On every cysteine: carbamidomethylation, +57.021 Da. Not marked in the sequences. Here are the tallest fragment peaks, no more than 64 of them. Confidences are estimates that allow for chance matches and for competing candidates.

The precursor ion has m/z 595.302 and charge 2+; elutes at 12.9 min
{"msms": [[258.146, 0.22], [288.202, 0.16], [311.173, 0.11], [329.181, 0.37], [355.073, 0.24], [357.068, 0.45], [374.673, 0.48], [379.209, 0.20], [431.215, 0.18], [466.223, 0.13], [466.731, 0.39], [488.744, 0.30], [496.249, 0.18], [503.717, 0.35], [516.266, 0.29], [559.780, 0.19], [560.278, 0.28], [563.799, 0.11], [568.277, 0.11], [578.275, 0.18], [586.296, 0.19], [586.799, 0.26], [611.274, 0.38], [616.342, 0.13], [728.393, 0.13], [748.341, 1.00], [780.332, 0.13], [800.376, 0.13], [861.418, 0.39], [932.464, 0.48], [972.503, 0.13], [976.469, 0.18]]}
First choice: ASVALHDASYR
How sure: almost certain, 99%
Modified residues: none
Formula: C51H80N16O17
Calculated mass: 1188.5887 Da
Observed mass: 1188.589 Da
Order taken from the database: A8-R11
Fragment assignments:
258.146 b3
311.173 b4-H2O
329.181 b4
374.673 y6^2
431.215 y7^2
466.731 y8^2
496.249 y4
516.266 y9^2
559.780 y10^2
586.296 precursor-H2O^2
586.799 precursor-NH3^2
611.274 y5
748.341 y6
861.418 y7
932.464 y8

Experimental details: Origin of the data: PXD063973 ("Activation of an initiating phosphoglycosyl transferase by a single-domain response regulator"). This one is from Myxococcus xanthus DK 1622. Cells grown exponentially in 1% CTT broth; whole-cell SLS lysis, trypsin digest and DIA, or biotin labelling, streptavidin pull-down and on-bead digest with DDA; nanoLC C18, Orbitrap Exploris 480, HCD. Experimental condition: strain: DK1622 background; material: cells. Proteins were subjected to digestion with trypsin. These are HCD spectra acquired on Orbitrap Exploris 480.